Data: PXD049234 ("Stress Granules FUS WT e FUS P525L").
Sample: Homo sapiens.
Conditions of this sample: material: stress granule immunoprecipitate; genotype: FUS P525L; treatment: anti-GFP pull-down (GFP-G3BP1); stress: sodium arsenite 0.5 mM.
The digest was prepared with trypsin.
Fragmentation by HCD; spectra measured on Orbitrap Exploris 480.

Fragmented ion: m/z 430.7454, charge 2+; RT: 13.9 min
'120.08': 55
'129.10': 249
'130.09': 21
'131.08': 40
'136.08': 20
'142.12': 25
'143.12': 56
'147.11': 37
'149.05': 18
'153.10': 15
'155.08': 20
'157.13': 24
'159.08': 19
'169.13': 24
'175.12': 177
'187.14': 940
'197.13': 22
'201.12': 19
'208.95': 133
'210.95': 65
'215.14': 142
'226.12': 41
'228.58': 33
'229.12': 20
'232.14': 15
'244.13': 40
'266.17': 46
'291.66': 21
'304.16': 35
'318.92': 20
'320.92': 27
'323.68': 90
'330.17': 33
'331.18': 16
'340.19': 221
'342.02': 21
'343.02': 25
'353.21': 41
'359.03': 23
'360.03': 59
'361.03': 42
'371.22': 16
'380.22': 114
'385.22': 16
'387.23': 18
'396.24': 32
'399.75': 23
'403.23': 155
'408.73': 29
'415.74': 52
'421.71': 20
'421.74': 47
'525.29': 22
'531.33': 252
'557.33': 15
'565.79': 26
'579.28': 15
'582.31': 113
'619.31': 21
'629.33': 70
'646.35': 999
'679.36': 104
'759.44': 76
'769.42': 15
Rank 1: TLDKVER [0.99]
Modifications: none
Elemental formula: C36H65N11O13
Theoretical neutral mass: 859.4763 Da
Intensity explained: 63%
Protein match: Rootletin (CROCC, Q5TZA2)
Location: 1881-1887
Observed mass: 859.476 Da
Order not fixed by the main ion series: none
What each peak is:
175.12,y1
187.14,a2
197.13,b2-H2O
201.12,LD-CO internal
215.14,b2
229.12,LD internal
244.13,DK internal
266.17,y4²⁺
304.16,y2
323.68,y5²⁺
330.17,b3
371.22,y6-H2O²⁺
380.22,y6²⁺
403.23,y3
421.74,precursor-H2O²⁺
531.33,y4
557.33,b5
629.33,y5-NH3
646.35,y5
759.44,y6